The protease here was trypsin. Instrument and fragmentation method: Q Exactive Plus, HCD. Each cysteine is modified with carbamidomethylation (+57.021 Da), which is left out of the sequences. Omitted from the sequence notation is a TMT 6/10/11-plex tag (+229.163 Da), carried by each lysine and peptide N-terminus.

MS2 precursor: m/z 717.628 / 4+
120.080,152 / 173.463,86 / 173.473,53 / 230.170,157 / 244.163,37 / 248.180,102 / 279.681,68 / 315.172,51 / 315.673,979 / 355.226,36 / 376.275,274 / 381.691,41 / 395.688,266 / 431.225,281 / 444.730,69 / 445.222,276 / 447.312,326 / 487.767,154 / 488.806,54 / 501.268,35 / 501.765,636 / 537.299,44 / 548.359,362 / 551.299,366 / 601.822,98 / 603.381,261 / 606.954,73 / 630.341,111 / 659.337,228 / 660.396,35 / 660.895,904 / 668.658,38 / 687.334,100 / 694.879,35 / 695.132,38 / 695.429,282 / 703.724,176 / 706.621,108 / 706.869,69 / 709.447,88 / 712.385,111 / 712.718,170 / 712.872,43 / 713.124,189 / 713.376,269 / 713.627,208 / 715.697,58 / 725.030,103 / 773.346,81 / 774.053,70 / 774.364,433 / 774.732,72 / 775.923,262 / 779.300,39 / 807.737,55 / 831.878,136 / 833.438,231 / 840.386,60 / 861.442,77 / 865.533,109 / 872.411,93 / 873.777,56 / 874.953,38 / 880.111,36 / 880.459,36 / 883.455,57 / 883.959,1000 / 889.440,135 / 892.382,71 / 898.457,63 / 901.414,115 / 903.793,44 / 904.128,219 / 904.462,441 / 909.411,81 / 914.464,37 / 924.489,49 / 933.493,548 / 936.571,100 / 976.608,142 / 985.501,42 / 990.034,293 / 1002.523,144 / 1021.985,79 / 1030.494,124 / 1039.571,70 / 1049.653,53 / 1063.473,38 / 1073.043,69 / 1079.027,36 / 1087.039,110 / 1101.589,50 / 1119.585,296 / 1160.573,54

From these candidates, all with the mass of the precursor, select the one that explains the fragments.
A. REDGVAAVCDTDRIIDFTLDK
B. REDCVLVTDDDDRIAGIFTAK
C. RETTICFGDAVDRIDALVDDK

B - REDCVLVTDDDDRIAGIFTAK. Series b and y, matched ions: 4 for A, 37 for B and 2 for C.

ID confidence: 0.99
Fragment assignments: 120.080 -> Imm-F; 230.170 -> intact tag; 315.673 -> b3^2+; 376.275 -> y1; 395.688 -> b4^2+; 445.222 -> b5^2+; 447.312 -> y2; 501.765 -> b6^2+; 548.359 -> y3; 551.299 -> b7^2+; 601.822 -> b8^2+; 603.381 -> y9^2+; 606.954 -> b13^3+; 630.341 -> b3; 659.337 -> b9^2+; 660.895 -> y10^2+; 687.334 -> b16^3+; 695.429 -> y4; 713.124 -> precursor-18^4+; 713.376 -> precursor-17^4+; 713.627 -> precursor-17^4+ isotope; 725.030 -> b17^3+; 773.346 -> b4-17; 774.053 -> b18^3+; 774.364 -> b11^2+; 775.923 -> y12^2+; 807.737 -> b19^3+; 831.878 -> b12^2+; 833.438 -> y13^2+; 861.442 -> a5; 865.533 -> y6; 872.411 -> b5-17; 874.953 -> y14-18^2+; 883.959 -> y14^2+; 889.440 -> b5; 901.414 -> b13-17^2+; 924.489 -> y15-18^2+; 933.493 -> y15^2+; 936.571 -> y7; 985.501 -> b6-17; 990.034 -> y16^2+; 1002.523 -> b6; 1021.985 -> b16-17^2+; 1030.494 -> b16^2+; 1039.571 -> y17^2+; 1049.653 -> y8; 1087.039 -> b17^2+; 1101.589 -> b7; 1119.585 -> y18^2+; 1160.573 -> b18^2+